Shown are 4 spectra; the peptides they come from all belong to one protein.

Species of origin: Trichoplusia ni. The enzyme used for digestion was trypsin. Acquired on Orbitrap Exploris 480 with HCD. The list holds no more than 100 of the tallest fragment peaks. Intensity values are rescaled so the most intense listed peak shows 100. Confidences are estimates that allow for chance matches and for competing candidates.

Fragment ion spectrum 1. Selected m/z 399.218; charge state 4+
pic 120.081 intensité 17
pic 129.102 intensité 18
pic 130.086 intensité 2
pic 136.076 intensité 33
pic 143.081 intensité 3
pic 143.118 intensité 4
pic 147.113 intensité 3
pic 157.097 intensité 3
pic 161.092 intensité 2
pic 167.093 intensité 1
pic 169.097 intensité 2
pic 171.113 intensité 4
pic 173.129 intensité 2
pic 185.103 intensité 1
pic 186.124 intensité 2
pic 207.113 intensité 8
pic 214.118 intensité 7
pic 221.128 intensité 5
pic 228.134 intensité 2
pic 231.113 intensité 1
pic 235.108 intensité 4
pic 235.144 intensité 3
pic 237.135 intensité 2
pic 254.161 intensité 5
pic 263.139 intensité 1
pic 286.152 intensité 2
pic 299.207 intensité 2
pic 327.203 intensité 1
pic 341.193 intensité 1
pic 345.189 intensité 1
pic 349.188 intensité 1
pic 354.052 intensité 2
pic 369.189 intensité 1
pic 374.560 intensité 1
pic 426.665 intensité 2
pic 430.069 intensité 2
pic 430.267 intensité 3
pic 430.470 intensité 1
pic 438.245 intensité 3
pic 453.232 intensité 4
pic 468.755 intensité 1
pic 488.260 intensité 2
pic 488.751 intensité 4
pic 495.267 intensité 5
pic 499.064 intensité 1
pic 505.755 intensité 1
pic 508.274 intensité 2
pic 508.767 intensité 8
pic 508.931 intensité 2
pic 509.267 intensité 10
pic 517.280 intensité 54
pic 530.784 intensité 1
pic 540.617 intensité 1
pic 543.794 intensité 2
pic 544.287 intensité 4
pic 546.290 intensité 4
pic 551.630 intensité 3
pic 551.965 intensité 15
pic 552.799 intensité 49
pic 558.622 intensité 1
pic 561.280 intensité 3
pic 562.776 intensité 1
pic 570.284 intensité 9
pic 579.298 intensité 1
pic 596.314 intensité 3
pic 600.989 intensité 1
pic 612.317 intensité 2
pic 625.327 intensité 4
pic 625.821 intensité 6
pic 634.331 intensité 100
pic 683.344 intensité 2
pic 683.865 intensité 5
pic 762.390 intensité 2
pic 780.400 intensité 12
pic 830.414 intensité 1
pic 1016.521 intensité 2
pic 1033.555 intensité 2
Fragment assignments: 147.11 y1, 341.19 y2, 438.25 y3, 495.27 y4, 596.31 y5, 683.34 y6, 780.40 y7, 468.76 y8^2, 1033.56 y9, 517.28 y9^2, 345.19 y9^3, 552.80 y10^2, 634.33 y11^2, 683.87 y12^2, 171.11 b2, 228.13 b3, 327.20 b4, 129.10 y1-H2O, 130.09 y1-NH3, 762.39 y7-H2O, 1016.52 y9-NH3, 508.27 y9-H2O^2, 508.77 y9-NH3^2, 543.79 y10-H2O^2, 544.29 y10-NH3^2, 625.33 y11-H2O^2, 625.82 y11-NH3^2, 143.12 a2, 299.21 a4, 157.10 int GV, 169.10 int AP, 207.11 int YA-CO, 214.12 int GGV, 235.11 int YA, 235.14 int VY-CO, 254.16 int PR, 263.14 int VY, 488.26 int YAPR, 136.08 imm. Y
Suggested sequence: LGGVYAPRPSTGPH(cam)K
Match confidence: fairly high

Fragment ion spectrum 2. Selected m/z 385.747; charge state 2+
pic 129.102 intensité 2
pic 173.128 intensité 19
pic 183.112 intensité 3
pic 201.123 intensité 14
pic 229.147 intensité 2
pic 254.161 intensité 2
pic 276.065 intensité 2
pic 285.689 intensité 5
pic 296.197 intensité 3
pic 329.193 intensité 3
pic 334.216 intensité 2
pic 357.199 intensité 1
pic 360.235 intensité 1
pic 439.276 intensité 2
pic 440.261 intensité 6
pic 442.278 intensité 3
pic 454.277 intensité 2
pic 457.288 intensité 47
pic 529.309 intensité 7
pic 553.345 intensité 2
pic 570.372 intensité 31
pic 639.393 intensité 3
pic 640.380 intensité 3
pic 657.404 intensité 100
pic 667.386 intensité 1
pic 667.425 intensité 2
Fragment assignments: 360.24 y3, 457.29 y4, 229.15 y4^2, 570.37 y5, 285.69 y5^2, 657.40 y6, 201.12 b2, 129.10 y1-H2O, 439.28 y4-H2O, 440.26 y4-NH3, 553.35 y5-NH3, 639.39 y6-H2O, 640.38 y6-NH3, 183.11 b2-H2O, 296.20 b3-H2O, 173.13 a2, 254.16 int PR, 454.28 int SLPR
Suggested sequence: ISLPRGK
Match confidence: high

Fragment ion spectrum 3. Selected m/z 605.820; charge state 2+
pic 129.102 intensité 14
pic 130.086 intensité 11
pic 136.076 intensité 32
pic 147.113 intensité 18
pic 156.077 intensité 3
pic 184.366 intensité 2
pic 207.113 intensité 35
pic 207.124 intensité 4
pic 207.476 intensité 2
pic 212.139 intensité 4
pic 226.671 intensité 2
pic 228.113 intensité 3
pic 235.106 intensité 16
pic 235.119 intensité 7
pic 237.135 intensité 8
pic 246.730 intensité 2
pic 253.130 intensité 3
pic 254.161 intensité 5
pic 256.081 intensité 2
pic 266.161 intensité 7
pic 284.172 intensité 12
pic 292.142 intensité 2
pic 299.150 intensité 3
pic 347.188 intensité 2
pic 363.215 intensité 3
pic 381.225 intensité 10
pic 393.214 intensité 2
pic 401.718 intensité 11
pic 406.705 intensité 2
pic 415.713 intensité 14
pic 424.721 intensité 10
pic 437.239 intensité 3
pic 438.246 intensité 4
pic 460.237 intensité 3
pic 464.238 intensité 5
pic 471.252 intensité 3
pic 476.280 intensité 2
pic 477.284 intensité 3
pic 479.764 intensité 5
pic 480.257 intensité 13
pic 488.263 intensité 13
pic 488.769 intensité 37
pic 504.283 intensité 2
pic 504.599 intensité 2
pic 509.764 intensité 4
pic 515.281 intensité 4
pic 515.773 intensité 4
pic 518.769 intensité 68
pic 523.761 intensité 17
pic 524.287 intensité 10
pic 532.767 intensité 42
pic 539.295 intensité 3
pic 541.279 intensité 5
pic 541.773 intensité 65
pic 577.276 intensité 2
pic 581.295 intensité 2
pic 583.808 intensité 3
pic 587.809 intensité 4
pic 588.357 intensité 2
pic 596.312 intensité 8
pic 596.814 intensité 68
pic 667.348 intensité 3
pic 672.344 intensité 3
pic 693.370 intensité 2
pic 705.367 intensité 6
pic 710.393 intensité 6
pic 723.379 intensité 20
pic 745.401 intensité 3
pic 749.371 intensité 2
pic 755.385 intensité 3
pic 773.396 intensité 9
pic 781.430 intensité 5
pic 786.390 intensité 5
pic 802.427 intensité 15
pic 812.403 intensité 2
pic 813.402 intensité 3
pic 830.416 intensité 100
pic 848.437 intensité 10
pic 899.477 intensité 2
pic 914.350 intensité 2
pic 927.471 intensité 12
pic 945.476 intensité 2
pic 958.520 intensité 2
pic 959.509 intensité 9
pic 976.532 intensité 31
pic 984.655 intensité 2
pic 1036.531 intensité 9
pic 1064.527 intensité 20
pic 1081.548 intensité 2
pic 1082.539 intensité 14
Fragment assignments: 147.11 y1, 284.17 y2, 381.23 y3, 438.25 y4, 539.30 y5, 723.38 y7, 976.53 y9, 488.77 y9^2, 524.29 y10^2, 235.11 b2, 488.26 b4, 672.34 b6, 773.40 b7, 830.42 b8, 415.71 b8^2, 927.47 b9, 464.24 b9^2, 1064.53 b10, 532.77 b10^2, 129.10 y1-H2O, 130.09 y1-NH3, 266.16 y2-H2O, 363.22 y3-H2O, 705.37 y7-H2O, 958.52 y9-H2O, 959.51 y9-NH3, 479.76 y9-H2O^2, 480.26 y9-NH3^2, 515.28 y10-H2O^2, 515.77 y10-NH3^2, 755.39 b7-H2O, 812.40 b8-H2O, 406.71 b8-H2O^2, 523.76 b10-H2O^2, 207.11 a2, 745.40 a7, 899.48 a9, 1036.53 a10, 596.81 precursor-H2O^2, 207.12 int PH-CO, 235.12 int PH, 254.16 int PR, 292.14 int GPH, 577.28 int PSTGPH, 596.31 int PRPSTG, 136.08 imm. Y
Suggested sequence: YAPRPSTGPHK
Match confidence: high

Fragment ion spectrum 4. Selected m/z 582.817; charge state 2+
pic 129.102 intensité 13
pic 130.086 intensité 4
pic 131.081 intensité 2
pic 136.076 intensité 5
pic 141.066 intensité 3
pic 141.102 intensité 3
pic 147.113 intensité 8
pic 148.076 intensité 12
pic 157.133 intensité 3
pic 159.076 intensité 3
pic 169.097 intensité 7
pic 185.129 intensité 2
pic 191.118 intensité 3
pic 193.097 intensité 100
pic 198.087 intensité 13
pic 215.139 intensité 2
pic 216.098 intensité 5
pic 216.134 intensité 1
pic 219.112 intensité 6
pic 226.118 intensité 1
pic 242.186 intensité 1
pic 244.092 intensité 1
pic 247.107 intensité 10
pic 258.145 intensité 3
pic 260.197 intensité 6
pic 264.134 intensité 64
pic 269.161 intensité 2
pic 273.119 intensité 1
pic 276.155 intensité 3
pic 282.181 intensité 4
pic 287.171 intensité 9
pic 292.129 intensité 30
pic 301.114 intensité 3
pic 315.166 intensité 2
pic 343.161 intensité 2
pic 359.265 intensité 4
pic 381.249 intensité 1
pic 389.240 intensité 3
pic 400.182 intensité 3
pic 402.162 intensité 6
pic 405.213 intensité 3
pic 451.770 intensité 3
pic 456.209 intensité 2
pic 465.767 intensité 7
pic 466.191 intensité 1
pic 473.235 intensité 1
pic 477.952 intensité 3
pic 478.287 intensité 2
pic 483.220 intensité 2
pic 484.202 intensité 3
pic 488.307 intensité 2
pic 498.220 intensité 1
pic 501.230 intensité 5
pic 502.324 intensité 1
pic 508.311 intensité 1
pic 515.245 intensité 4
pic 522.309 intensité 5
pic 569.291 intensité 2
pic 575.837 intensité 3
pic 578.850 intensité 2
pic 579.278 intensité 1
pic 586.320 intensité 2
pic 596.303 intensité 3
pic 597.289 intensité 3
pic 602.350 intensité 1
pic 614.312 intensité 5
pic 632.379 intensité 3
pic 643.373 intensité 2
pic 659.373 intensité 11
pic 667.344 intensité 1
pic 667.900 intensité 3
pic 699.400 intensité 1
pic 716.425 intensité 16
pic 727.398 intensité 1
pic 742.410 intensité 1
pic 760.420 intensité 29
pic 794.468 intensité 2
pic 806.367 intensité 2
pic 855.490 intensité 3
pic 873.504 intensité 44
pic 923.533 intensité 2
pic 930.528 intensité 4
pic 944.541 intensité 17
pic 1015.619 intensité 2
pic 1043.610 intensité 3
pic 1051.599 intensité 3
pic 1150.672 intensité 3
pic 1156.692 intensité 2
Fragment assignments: 147.11 y1, 260.20 y2, 359.27 y3, 488.31 y4, 602.35 y5, 659.37 y6, 760.42 y7, 873.50 y8, 944.54 y9, 292.13 b2, 405.21 b3, 806.37 b7, 129.10 y1-H2O, 130.09 y1-NH3, 242.19 y2-H2O, 742.41 y7-H2O, 855.49 y8-H2O, 193.10 a1, 264.13 a2, 131.08 int TG-CO, 141.07 int TG-H2O, 157.13 int AL-CO, 159.08 int TG, 185.13 int AL, 215.14 int LT, 216.10 int NE-CO, 244.09 int NE, 273.12 int TGN, 301.11 int GNE, 343.16 int NEV, 400.18 int GNEV, 402.16 int TGNE, 136.08 imm. Y
Suggested sequence: (cam)-YALTGNEVLK
Match confidence: fairly high

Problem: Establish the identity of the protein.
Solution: 40S ribosomal protein S4 (LOC113495374, A0A7E5VNH5).

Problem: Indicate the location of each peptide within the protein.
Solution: LGGVYAPRPSTGPHK (23-37), YAPRPSTGPHK (27-37), YALTGNEVLK (54-63), ISLPRGK (236-242).

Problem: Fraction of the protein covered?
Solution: The peptides include 32 of the 263 residues of the protein (12%).